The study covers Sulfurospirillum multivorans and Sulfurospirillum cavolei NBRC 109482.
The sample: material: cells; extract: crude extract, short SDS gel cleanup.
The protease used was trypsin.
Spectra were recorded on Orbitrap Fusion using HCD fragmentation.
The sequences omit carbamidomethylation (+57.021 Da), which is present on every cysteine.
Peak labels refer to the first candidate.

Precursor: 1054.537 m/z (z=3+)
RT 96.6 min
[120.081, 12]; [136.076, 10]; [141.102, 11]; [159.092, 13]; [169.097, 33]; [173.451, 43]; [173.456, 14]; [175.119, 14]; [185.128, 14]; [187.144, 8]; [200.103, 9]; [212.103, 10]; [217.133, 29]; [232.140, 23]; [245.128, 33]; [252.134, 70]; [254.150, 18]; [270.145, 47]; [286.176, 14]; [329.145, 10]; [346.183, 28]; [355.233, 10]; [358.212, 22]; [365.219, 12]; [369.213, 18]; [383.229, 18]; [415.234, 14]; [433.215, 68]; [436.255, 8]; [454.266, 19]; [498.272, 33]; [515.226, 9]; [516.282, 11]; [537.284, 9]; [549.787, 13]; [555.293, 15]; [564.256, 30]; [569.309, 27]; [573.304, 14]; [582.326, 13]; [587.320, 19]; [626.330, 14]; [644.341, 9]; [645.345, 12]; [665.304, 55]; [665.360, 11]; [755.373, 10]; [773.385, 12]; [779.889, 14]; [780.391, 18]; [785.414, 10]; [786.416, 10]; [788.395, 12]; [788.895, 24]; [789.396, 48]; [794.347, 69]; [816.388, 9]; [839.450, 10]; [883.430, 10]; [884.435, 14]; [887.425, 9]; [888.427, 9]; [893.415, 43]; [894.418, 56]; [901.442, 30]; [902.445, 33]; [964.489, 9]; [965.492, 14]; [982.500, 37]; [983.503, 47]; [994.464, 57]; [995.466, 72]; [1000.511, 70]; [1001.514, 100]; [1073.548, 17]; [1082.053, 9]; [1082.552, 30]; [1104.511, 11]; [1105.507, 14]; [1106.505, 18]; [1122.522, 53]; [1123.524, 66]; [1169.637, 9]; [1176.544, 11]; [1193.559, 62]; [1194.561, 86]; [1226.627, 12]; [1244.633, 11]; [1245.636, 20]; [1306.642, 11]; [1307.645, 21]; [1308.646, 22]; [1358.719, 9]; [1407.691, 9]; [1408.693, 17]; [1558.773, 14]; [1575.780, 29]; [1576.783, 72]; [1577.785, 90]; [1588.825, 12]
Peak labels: 175.119 y1, 232.140 y2, 346.183 y3, 433.215 y4, 564.256 y5, 665.304 y6, 794.347 y7, 893.415 y8, 994.464 y9, 1122.522 y10, 1193.559 y11, 1306.642 y12, 1407.691 y13, 1575.780 y15, 788.395 y15^2, 185.128 b2, 286.176 b3, 573.304 b5, 644.341 b6, 773.385 b7, 901.442 b8, 1000.511 b9, 1244.633 b11, 1104.511 y10-H2O, 369.213 b4-H2O, 555.293 b5-H2O, 626.330 b6-H2O, 755.373 b7-H2O, 883.430 b8-H2O, 982.500 b9-H2O, 1226.627 b11-H2O, 252.134 internal-TAP-H2O, 270.145 internal-TAP, 329.145 internal-AEQ, 358.212 internal-PFL, 383.229 internal-PATL, 415.234 internal-PFLG, 454.266 internal-PATLA, 515.226 internal-WAEQ, 516.282 internal-PFLGT, 582.326 internal-PATLAQ, 587.320 internal-PFLGTA, 120.081 immonium F, 159.092 immonium W, 902.445 b8 iso1, 995.466 y9 iso1, 1105.507 y10-H2O iso1, 1106.505 y10-H2O iso2, 1123.524 y10 iso1, 1194.561 y11 iso1
Potential peptides:
  LATTWAEQVPFLGTAPATLAQTVETMSNGR 99%
PTMs: none; Theoretical neutral mass: 3160.5863 Da; Bond coverage: 22 of 29; Source protein: Periplasmic monocarboxylate binding protein of TRAP transport system (SMUL_1915, A0AA86E018); Protein positions: 31-60; Stretches of unproven order: L1-A2, T4-W5, P10-F11, L12-A15, P16-A17